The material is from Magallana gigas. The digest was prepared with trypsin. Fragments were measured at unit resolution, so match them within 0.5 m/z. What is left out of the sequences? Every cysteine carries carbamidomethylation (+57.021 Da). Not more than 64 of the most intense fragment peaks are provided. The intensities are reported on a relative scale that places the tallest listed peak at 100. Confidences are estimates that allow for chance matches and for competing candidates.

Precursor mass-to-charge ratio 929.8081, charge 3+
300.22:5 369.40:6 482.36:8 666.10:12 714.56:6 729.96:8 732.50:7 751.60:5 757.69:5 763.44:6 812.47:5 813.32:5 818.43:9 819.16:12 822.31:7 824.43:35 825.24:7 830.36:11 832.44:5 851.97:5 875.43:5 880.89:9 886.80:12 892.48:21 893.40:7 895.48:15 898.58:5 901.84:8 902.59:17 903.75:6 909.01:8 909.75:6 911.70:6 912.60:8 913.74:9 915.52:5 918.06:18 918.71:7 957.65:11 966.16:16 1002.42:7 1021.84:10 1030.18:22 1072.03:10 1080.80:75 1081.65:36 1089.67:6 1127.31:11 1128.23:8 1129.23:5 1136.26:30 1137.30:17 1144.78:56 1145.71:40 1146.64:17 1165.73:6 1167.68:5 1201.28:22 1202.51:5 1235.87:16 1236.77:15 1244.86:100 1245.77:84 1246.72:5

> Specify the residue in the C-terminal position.
Arginine (R).

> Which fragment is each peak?
732.50 = y7+ | 1167.68 = y11+ | 666.10 = y12++ +Y | 966.16 = y17++ | 1030.18 = y18++ +Q | 1080.80 = y19++ +T | 1144.78 = y20++ +Q | 1201.28 = y21++ +I | 1244.86 = y22++ +S | 830.36 = y22+++ | 892.48 = y23+++ +W | 300.22 = b2+ +IW | 482.36 = b4-H2O+

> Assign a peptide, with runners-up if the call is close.
IWSIQTQQCALQYLGHQGSVNSIR [firm]

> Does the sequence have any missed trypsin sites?
Missed cleavages: none.

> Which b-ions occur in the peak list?
b2.

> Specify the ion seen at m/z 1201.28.
What appears at m/z 1201.28 is y21++, namely the last 21 residues (IQTQQCALQYLGHQGSVNSIR), charge 2+.

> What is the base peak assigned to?
m/z 1244.86 is identified as y22++, representing the last 22 residues (SIQTQQCALQYLGHQGSVNSIR), charge 2+.